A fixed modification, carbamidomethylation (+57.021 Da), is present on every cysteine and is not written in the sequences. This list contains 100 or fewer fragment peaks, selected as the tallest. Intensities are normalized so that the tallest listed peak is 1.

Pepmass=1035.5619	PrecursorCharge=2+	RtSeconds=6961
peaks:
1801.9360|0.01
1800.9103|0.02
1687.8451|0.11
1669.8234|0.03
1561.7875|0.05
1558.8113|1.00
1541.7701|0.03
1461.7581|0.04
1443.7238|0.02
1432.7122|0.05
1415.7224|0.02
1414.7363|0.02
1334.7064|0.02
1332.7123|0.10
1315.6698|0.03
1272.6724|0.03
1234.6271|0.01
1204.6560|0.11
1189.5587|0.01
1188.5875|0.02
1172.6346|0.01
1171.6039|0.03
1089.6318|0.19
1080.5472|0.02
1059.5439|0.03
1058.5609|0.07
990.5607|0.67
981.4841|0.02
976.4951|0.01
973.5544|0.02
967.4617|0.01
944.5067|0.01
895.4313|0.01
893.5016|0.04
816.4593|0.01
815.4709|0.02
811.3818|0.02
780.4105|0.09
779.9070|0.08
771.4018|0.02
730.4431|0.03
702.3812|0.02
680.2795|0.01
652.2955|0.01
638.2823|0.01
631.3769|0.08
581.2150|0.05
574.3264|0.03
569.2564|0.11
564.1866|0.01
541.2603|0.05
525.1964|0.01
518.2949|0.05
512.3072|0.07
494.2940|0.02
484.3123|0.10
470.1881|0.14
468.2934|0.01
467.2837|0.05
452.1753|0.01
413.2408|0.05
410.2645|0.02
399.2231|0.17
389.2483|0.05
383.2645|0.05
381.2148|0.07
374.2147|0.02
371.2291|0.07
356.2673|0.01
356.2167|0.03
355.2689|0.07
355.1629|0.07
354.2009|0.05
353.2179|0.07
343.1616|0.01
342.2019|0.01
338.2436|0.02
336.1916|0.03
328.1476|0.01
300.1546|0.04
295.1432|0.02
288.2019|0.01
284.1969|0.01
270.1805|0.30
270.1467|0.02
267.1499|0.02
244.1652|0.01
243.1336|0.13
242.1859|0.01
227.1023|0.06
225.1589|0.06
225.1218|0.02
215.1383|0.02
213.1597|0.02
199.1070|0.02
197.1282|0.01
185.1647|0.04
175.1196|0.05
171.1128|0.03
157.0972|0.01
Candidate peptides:
1. LGVLEPEQDVPYVLETIR: 99%
Modified residues: none
Formula: C94H152N22O30
Theoretical neutral mass: 2069.1045 Da
Precursor mass error: +2.3 ppm
Share of listed intensity explained: 75%
Backbone bonds with an ion: 16 of 17
Taxon: Bacillus atrophaeus
Observed mass: 2069.109 Da
Order taken from the database: L1-G2
Annotated peaks: 157.10 -> int. GV, 171.11 -> b2, 175.12 -> y1, 185.16 -> int. VL-CO, 197.13 -> int. VP, 199.11 -> int. EP-CO, 213.16 -> int. VL, 215.14 -> int. TI, 225.12 -> int. LE-H2O, 227.10 -> int. EP, 242.19 -> a3, 243.13 -> int. LE, 270.18 -> b3, 288.20 -> y2, 342.20 -> int. VLE, 343.16 -> int. QDV, 355.16 -> int. PEQ, 355.27 -> a4, 383.26 -> b4, 389.25 -> y3, 399.22 -> int. GVLE, 470.19 -> int. PEQD, 484.31 -> a5, 494.29 -> b5-H2O, 512.31 -> b5, 518.29 -> y4, 569.26 -> int. PEQDV, 631.38 -> y5, 730.44 -> y6, 771.40 -> y13-NH3²⁺, 779.91 -> y13²⁺, 780.41 -> y13²⁺+i, 893.50 -> y7, 981.48 -> b9, 990.56 -> y8, 1080.55 -> b10, 1089.63 -> y9, 1204.66 -> y10, 1315.67 -> y11-NH3, 1332.71 -> y11, 1461.76 -> y12, 1541.77 -> y13-NH3, 1558.81 -> y13, 1669.82 -> y14-H2O, 1687.85 -> y14, 1800.91 -> y15

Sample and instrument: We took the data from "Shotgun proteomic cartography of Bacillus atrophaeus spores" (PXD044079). The material is from Bacillus atrophaeus ATCC 9372. Experimental condition: strain: ATCC 9372; material: spores; extract: SDS-PAGE single band, trypsin digest. Protease for the digest: trypsin. The spectra were recorded on Q Exactive HF.